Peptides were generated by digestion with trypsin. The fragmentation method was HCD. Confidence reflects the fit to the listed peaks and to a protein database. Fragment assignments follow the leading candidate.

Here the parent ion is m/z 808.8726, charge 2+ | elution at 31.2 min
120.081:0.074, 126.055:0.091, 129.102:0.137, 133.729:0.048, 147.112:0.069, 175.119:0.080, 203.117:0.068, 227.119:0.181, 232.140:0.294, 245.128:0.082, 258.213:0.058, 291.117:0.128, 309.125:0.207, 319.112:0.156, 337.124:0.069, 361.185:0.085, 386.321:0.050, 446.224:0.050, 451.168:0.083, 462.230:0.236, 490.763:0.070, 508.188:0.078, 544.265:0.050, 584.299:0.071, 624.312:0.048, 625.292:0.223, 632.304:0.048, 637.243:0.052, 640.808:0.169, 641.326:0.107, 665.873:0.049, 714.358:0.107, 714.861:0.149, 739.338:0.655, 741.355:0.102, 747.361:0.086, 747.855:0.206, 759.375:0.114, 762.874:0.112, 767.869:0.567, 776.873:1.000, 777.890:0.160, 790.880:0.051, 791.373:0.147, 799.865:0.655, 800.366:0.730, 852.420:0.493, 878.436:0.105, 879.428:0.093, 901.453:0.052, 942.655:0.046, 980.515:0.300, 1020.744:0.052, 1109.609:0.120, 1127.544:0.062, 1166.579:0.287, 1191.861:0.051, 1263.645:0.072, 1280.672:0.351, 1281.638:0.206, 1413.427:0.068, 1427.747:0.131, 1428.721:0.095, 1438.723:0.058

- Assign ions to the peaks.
  y1 +R	175.119
y2 +G	232.140
y3 +E	361.185
y4 +T	462.230
y5 +Y	625.292
y6 +N	739.338
y7 +I	852.420
y8 +K	980.515
y8++	490.763
y10 +GE	1166.579
y11++ +N	640.808
y12++ +F	714.358
b2 +(ac)-M(ox)F	337.124
b3 +N	451.168
b4 +G	508.188
y11-NH3++	632.304
b2-H2O	319.112
a2	309.125
p-CH4SO++	776.873
p-H2O++	799.865
p-NH3++	800.366
Imm-F	120.081
y12++ 13C	714.861

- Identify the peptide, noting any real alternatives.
  (ac)-M(ox)FNGEKINYTEGR (99%)

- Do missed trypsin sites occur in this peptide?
  1, C-terminal to K6.

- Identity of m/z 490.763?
  Ion y8++ is the peak at m/z 490.763: the last 8 residues (KINYTEGR), charge 2+.

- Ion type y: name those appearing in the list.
  y1, y2, y3, y4, y5, y6, y7, y8, y10, y11 and y12.